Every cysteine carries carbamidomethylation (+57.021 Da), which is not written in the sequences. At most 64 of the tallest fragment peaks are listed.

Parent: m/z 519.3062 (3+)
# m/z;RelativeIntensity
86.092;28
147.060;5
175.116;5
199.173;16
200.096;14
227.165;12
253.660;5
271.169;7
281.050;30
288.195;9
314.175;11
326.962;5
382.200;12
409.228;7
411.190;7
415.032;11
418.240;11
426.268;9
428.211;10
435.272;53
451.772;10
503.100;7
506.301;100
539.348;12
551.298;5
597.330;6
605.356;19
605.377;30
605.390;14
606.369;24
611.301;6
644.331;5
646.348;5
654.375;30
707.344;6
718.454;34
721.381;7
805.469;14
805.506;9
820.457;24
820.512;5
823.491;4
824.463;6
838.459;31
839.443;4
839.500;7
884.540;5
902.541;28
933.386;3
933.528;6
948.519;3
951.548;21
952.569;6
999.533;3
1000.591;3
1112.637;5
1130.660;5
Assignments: 175.116 [y1 +R] | 435.272 [y3 +FL] | 506.301 [y4 +A] | 253.660 [y4++] | 605.377 [y5 +V] | 718.454 [y6 +L] | 805.506 [y7 +S] | 902.541 [y8 +P] | 451.772 [y8++] | 1130.660 [y10 +LD] | 426.268 [b4] | 539.348 [b5 +L] | 654.375 [b6 +D] | 838.459 [b8 +PS] | 951.548 [b9 +L] | 271.169 [y2-NH3] | 418.240 [y3-NH3] | 884.540 [y8-H2O] | 1112.637 [y10-H2O] | 820.457 [b8-H2O] | 933.528 [b9-H2O] | 428.211 [internal-AQLD]
Possible sequences: {"LLAQLDPSLVAFLR": 0.99}
Mods: none
Elemental formula: C73H122N18O19
Calculated mass: 1554.9134 Da
Mass error: -10.7 ppm
Matched intensity: 58%
Bond coverage: 9 of 13
Organism: Homo sapiens
Neutral mass: 1554.897 Da
Order not fixed by the main ion series: L1-Q4, F12-L13

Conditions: The material is from Homo sapiens. Tryptic digest of 4 µg cell lysate injected directly onto a 2 m, 100 µm i.d. monolithic silica C18 capillary column; 8 h gradient at 500 nL/min; TripleTOF 5600. Conditions of this sample: strain: 201B7 induced pluripotent stem cell line (passage 32); material: cell lysate tryptic digest. The digesting enzyme was trypsin. The instrument was TripleTOF 5600.